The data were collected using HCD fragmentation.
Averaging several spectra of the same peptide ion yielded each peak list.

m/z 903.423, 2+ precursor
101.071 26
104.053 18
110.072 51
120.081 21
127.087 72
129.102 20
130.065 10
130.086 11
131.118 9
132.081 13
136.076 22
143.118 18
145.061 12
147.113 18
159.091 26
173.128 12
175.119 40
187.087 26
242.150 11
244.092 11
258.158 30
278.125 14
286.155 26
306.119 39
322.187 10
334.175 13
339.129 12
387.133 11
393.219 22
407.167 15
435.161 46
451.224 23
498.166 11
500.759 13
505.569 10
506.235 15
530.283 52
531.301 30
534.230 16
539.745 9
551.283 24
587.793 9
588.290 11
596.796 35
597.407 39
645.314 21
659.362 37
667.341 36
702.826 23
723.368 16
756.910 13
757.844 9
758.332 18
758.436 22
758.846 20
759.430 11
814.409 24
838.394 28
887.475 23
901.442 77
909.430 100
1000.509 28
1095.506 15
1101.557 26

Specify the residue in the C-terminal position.
It is arginine (R).

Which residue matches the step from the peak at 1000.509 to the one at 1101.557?
The gap is 101.048, which matches threonine (T), residue mass 101.048.

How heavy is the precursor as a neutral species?
1804.831 Da [(m/z − 1.00728) × 2].

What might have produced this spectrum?
SGLQDGM(+15.99)TVSFHHAFR (secure)

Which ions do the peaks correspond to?
101.071	imm Q
104.053	imm M
110.072	imm H
120.081	imm F
145.061	b2
175.119	y1
322.187	y2
334.175	internal VSF
500.759	y8++
530.283	y4
551.283	y9++
667.341	y5
814.409	y6
901.442	y7
1000.509	y8
1101.557	y9

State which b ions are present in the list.
b2.

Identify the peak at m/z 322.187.
The signal at m/z 322.187 is annotated y2: the last 2 residues (FR), charge 1+.